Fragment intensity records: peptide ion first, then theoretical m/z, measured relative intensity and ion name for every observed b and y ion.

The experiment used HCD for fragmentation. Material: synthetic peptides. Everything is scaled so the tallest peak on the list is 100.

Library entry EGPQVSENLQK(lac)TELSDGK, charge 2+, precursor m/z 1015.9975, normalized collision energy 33
147.113 27 y1
204.134 28 y2
319.161 21 y3
406.193 61 y4
412.183 19 b4
511.251 13 b5
519.277 25 y5
648.320 23 y6
749.368 62 y7
914.434 11 b16(2+)
949.484 58 y8
1077.542 36 y9
1190.626 13 y10
1304.669 18 y11
1433.712 13 y12
1520.744 100 y13
1619.812 18 y14

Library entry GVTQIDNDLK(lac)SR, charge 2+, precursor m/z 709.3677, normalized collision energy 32
157.097 38 b2
175.119 25 y1
258.145 18 b3
262.151 37 y2
462.267 22 y3
499.287 5 b5
516.770 1 y8(2+)
575.351 25 y4
580.799 3 y9(2+)
622.312 3 b11(2+)
631.323 2 y10(2+)
690.378 14 y5
728.357 1 b7
804.421 34 y6
919.448 100 y7
1032.532 73 y8
1160.591 11 y9
1243.616 1 b11
1261.638 4 y10
1360.707 1 y11

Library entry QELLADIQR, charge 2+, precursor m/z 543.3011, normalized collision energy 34
175.119 61 y1
258.108 21 b2
266.148 4 y4(2+)
303.178 8 y2
371.193 11 b3
416.262 54 y3
531.289 44 y4
602.326 100 y5
670.341 3 b6
715.410 72 y6
828.494 73 y7
957.536 11 y8

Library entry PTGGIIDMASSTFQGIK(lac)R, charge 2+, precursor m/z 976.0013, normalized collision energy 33
175.119 31 y1
199.108 20 b2
256.129 13 b3
313.151 54 b4
375.235 10 y2
426.235 61 b5
545.341 11 y4
654.346 12 b7
673.399 10 y5
820.468 14 y6
1008.547 29 y8
1095.579 72 y9
1166.616 66 y10
1297.657 56 y11
1412.684 100 y12
1525.768 84 y13
1638.852 23 y14
1695.873 9 y15

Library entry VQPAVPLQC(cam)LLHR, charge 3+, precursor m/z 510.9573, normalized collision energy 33
175.119 17 y1
228.134 22 b2
312.178 8 y2
413.721 2 y6(2+)
425.262 8 y3
470.263 3 y7(2+)
495.293 1 b5
518.790 47 y8(2+)
538.346 4 y4
568.324 10 y9(2+)
603.842 1 y10(2+)
652.369 6 y11(2+)
698.377 13 y5
826.435 16 y6
939.519 9 y7
1036.572 100 y8
1135.641 5 y9
1206.678 3 y10

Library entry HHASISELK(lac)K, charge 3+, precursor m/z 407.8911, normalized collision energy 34
138.066 22 b2(2+)
147.113 71 y1
217.101 19 b4(2+)
275.125 71 b2
346.162 15 b3
347.229 100 y2
395.239 8 y6(2+)
433.194 48 b4
460.313 53 y3
589.356 13 y4
676.388 41 y5

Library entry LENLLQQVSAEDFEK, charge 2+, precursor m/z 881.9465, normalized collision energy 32
147.113 12 y1
243.134 37 b2
276.155 9 y2
357.177 100 b3
423.224 18 y3
470.261 35 b4
538.251 23 y4
583.345 12 b5
590.778 1 y10(2+)
647.320 1 y11(2+)
667.293 16 y5
711.404 4 b6
738.330 21 y6
825.362 54 y7
839.462 3 b7
924.431 36 y8
938.531 2 b8
1025.563 1 b9
1052.490 28 y9
1180.548 39 y10
1225.642 1 b11
1293.632 32 y11
1406.716 5 y12
1520.759 6 y13
1649.802 1 y14